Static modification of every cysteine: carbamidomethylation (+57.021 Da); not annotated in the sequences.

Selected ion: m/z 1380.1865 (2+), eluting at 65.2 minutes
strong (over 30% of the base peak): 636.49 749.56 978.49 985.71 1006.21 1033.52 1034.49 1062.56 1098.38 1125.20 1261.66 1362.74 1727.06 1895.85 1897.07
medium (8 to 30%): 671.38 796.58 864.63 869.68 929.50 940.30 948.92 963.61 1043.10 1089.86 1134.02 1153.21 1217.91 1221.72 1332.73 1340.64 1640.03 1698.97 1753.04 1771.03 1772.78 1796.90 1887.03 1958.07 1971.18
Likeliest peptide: (+26)-VISWYDNESGYSNRVVDLAAYIAK
Confidence in the match: 85%
Lower-ranked matches: other (confidence 15%)
Calculated mass: 2758.3602 Da | Error: -0.7 ppm | Matched intensity: 54% | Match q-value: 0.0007 | Protein match: Glyceraldehyde-3-phosphate dehydrogenase 1 (gapA, P09124) | Species: Bacillus subtilis | Observed mass: 2758.358 Da
Fragment annotation: y6 (636.49), y7 (749.56), y8 (864.63), y9 (963.61), y10 (1062.56), y12 (1332.73), y15 (1640.03), y16 (1727.06), y18²⁺ (985.71), y19²⁺ (1043.10), y21²⁺ (1217.91), b8 (1033.52), b11 (1340.64), b15 (1796.90), b16 (1895.85), b17²⁺ (1006.21), b19²⁺ (1098.38)

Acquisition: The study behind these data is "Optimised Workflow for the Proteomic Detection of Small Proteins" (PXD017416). The sample was obtained from Bacillus subtilis subsp. subtilis str. 168. Sample details: strain: 168 trp+; material: cells (intracellular proteins); extract: Lys-C digest; method: LTQ Orbitrap Elite, CID. Note that fragmentation was by CID. Expect fragment mass errors of up to 0.5 m/z.